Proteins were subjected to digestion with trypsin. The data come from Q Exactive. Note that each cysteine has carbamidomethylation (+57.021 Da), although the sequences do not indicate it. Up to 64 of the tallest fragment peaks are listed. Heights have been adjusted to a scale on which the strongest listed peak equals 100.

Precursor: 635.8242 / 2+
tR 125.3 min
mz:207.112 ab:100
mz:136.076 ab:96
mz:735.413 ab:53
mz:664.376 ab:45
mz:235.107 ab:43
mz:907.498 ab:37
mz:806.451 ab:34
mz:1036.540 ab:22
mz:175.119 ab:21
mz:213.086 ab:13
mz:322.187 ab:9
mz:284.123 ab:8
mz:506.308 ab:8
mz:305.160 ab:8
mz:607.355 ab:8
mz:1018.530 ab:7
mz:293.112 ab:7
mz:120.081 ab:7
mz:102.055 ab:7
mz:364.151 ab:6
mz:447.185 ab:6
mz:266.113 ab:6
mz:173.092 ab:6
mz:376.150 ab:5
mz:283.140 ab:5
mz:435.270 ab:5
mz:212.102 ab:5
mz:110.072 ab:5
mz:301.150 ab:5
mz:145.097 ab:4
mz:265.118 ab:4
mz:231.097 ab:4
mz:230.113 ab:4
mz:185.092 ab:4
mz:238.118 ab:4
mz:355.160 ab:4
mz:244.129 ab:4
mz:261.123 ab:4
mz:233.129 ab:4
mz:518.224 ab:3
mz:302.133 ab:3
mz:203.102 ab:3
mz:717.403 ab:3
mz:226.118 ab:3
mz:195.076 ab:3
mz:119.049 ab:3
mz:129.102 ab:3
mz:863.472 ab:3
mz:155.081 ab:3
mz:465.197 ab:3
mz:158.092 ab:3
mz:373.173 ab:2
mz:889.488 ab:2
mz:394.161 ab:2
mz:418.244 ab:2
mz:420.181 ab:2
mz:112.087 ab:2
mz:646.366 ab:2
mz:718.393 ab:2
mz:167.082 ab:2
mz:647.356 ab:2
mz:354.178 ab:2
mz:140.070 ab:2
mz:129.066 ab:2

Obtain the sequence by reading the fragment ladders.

For precursor m/z 635.8242 and charge 2+: neutral mass 1269.634 Da.

Reading from the C-terminal end, the y series starts at water plus a proton (19.018):
y1 175.119: +156.101 = R
y2 322.187: +147.068 = F
y3 435.270: +113.083 = L/I
y4 506.308: +71.038 = A
y5 607.355: +101.047 = T
y6 664.376: +57.021 = G
y7 735.413: +71.037 = A
y8 806.451: +71.038 = A
y9 907.498: +101.047 = T
y10 1036.540: +129.042 = E
What is left from the last y ion to MH+: 234.10 = a gap that may be A + Y, or F + S, or H + P (this step gives no order)

Series: b; read from: N-terminus; start: a proton (1.007):
b2 235.107: +234.100 = a gap that may be A + Y, or F + S, or H + P (this step gives no order)
b3 364.151: +129.044 = E
b4 465.197: +101.046 = T

Combined: <gap 234.100>ETAAGTALFR. These steps give only the mass of each gap. Read L as L or I.

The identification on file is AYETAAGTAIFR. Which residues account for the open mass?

AY weighs 234.100, for the gap of 234.100.
The whole peptide comes to 1269.635 Da, against 1269.634 measured.

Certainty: near certain
Labelled peaks:
- 102.055: immonium E
- 112.087: immonium R-NH3
- 120.081: immonium F
- 129.066: int AG
- 136.076: immonium Y
- 145.097: int TA-CO
- 155.081: int TA-H2O
- 158.092: y(1)-NH3
- 173.092: int TA
- 175.119: y(1)
- 203.102: int ET-CO
- 207.112: a(2)
- 212.102: int AGT-H2O
- 213.086: int ET-H2O
- 226.118: int TAA-H2O
- 230.113: int AGT
- 231.097: int ET
- 235.107: b(2)
- 244.129: int TAA
- 265.118: int YE-CO
- 284.123: int ETA-H2O
- 293.112: int YE
- 301.150: int TAAG
- 302.133: int ETA
- 305.160: y(2)-NH3
- 322.187: y(2)
- 364.151: b(3)
- 373.173: int ETAA
- 376.150: int YET-H2O
- 394.161: int YET
- 418.244: y(3)-NH3
- 435.270: y(3)
- 447.185: b(4)-H2O
- 465.197: b(4)
- 506.308: y(4)
- 518.224: b(5)-H2O
- 607.355: y(5)
- 646.366: y(6)-H2O
- 647.356: y(6)-NH3
- 664.376: y(6)
- 717.403: y(7)-H2O
- 718.393: y(7)-NH3
- 735.413: y(7)
- 806.451: y(8)
- 889.488: y(9)-H2O
- 907.498: y(9)
- 1018.530: y(10)-H2O
- 1036.540: y(10)